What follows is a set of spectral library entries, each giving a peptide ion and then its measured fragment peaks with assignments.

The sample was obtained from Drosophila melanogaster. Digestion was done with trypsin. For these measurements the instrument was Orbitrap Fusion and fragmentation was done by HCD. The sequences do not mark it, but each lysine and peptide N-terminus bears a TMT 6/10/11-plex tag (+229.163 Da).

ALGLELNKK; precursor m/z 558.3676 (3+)
136.076 = 2, 158.136 = 2, 159.133 = 2,
173.150 = 2, 175.119 = 3, 175.156 = 2,
176.160 = 5, 186.153 = 2, 188.160 = 5,
229.167 = 2, 230.170 = 60 <whole tag>, 248.180 = 2,
273.212 = 11 <a1>, 301.207 = 22 <b1>, 301.243 = 2,
313.243 = 2, 315.259 = 1, 329.238 = 3,
343.253 = 2, 367.270 = 2 <y2(2+)>, 376.275 = 23 <y1>,
386.296 = 4 <a2>, 400.275 = 2, 414.291 = 11 <b2>,
416.269 = 3, 424.292 = 4 <y3(2+)>, 444.300 = 1,
463.308 = 2, 471.312 = 11 <b3>, 472.296 = 4,
473.290 = 2, 480.833 = 10 <y4(2+)>, 489.359 = 2,
490.318 = 7, 501.328 = 1, 529.318 = 2,
534.345 = 2, 545.354 = 4 <y5(2+)>, 547.343 = 2,
552.365 = 2 <parent-H2O(3+)>, 552.696 = 4 <parent-NH3(3+)>, 556.401 = 4 <a4>,
570.380 = 2, 575.407 = 2, 584.396 = 8 <b4>,
601.339 = 6, 601.896 = 3 <y6(2+)>, 603.402 = 5,
630.407 = 16 <y7(2+)>, 635.417 = 2, 649.415 = 3 <b8(2+)>,
658.421 = 7, 672.375 = 1, 678.922 = 2,
685.445 = 3 <a5>, 686.949 = 18 <y8(2+)>, 689.450 = 3,
699.497 = 2, 700.499 = 3, 707.391 = 2,
713.439 = 15 <b5>, 722.468 = 15, 732.444 = 2,
733.533 = 3 <y2>, 749.475 = 8, 757.986 = 63,
758.487 = 100, 772.486 = 1, 772.986 = 2,
786.419 = 3, 786.529 = 2, 802.534 = 4,
803.535 = 4, 805.543 = 2, 826.524 = 5 <b6>,
847.577 = 6 <y3>, 931.576 = 2, 932.579 = 2,
940.566 = 3 <b7>, 957.639 = 2, 958.637 = 3,
959.640 = 3, 960.654 = 5 <y4>, 1045.660 = 2,
1089.702 = 3 <y5>, 1101.682 = 4, 1102.682 = 6,
1140.698 = 2, 1158.706 = 2, 1214.763 = 3,
1215.767 = 5, 1259.805 = 2 <y7>, 1285.801 = 2,
1286.804 = 4, 1339.817 = 3, 1340.817 = 3,
1345.831 = 1, 1356.839 = 12, 1358.841 = 13,
1362.856 = 7
Conf.: 0.99